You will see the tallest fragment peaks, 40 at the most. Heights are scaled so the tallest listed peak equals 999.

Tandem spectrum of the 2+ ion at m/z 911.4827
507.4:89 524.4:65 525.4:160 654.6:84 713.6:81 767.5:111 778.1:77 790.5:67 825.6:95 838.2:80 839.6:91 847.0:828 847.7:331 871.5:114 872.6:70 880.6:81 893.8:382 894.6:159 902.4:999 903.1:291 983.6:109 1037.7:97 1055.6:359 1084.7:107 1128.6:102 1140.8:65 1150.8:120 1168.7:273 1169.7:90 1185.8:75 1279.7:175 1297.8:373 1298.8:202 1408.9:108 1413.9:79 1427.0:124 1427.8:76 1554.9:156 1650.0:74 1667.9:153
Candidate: EIR(+10)DLTTSEIEEQIK(+8), 0.99
PTMs: a heavy SILAC label on R3 and a heavy SILAC label on K15
Intensity explained: 76%
Backbone bonds with an ion: 13 of 14
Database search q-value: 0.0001
Source protein: Large ribosomal subunit protein uL29 (rpmC, P66172)
Protein positions: 5-19
Precursor neutral mass: 1820.951 Da
Order not fixed by the main ion series: S8-E9
Fragment annotation: 507.4 -> b4-NH3 or y4-H2O | 524.4 -> b4 | 525.4 -> y4 | 654.6 -> y5 | 767.5 -> y6 | 778.1 -> b13²⁺ | 790.5 -> y13²⁺ | 838.2 -> y14-H2O²⁺ | 839.6 -> b7 | 847.0 -> y14²⁺ | 902.4 -> parent-H2O²⁺ | 983.6 -> y8 | 1037.7 -> b9-H2O | 1055.6 -> b9 | 1084.7 -> y9 | 1140.8 -> a10 | 1150.8 -> b10-H2O | 1168.7 -> b10 | 1169.7 -> b10 iso1 | 1185.8 -> y10 | 1279.7 -> b11-H2O | 1297.8 -> b11 | 1298.8 -> y11 | 1408.9 -> b12-H2O | 1413.9 -> y12 | 1427.0 -> b12 | 1427.8 -> b12 iso1 | 1554.9 -> b13 | 1650.0 -> b14-H2O | 1667.9 -> b14

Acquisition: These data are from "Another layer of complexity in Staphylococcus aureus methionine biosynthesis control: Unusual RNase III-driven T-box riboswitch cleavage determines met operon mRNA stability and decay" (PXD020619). organism=Staphylococcus aureus subsp. aureus str. Newman. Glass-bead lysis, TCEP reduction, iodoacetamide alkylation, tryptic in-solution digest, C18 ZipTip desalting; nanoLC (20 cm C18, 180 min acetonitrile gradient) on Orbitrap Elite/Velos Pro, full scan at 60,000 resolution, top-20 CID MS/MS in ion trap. Digestion was done with trypsin. Note that fragmentation was by CID. The fragment scans are low resolution (about ±0.5 m/z).